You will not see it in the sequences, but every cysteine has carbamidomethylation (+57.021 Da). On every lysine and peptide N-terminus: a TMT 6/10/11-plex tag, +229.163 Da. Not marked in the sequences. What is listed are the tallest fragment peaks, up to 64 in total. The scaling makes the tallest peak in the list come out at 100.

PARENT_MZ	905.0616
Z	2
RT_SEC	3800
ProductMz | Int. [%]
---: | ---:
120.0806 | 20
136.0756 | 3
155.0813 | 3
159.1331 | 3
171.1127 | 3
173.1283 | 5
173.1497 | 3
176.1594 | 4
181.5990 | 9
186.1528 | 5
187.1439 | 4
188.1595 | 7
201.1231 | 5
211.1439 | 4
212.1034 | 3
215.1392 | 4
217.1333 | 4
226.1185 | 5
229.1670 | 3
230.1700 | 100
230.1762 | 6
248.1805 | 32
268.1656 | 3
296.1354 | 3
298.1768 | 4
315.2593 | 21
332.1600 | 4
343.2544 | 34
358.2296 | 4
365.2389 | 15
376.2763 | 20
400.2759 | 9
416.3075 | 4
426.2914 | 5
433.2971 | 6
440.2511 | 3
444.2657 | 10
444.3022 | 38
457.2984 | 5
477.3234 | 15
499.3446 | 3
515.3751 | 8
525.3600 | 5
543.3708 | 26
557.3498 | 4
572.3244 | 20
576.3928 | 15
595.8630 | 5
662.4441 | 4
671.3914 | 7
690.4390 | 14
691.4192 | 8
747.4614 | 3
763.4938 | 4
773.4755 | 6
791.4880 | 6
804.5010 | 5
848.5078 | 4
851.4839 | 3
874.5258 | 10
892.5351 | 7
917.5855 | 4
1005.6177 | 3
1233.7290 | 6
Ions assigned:
  120.0806 imm. F
  173.1283 internal TV-CO
  187.1439 internal TL-CO
  201.1231 internal TV
  215.1392 internal TL
  230.1700 cleaved tag
  315.2593 a1
  343.2544 b1
  376.2763 y1
  416.3075 a2
  426.2914 b2-H2O
  444.3022 b2
  477.3234 y2
  515.3751 a3
  525.3600 b3-H2O
  543.3708 b3
  576.3928 y3
  662.4441 a4
  690.4390 b4
  691.4192 y4
  763.4938 a5
  773.4755 b5-H2O
  791.4880 b5
  804.5010 y5
  874.5258 b6-H2O
  892.5351 b6
  917.5855 y6
  1005.6177 b7
  1233.7290 b9
Candidate peptides:
1. LTVFTTLIDVTK: near certain, 99%
Chemical formula: C79[13C]8H147N15[15N]2O23; Calculated mass: 1808.1065 Da; Intensity explained: 66%; Bond coverage: 11 of 11; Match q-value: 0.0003; Source protein: Acid ceramidase (Asah1, Q6P7S1); Protein positions: 366-377; Neutral mass: 1808.109 Da; Order not shown by the fragments: none

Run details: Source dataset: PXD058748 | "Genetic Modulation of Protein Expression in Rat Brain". Species sampled: Rattus norvegicus. Conditions of this sample: material: whole brain. The proteins were cleaved with trypsin. Fragment spectra were generated by HCD and measured on Orbitrap Fusion.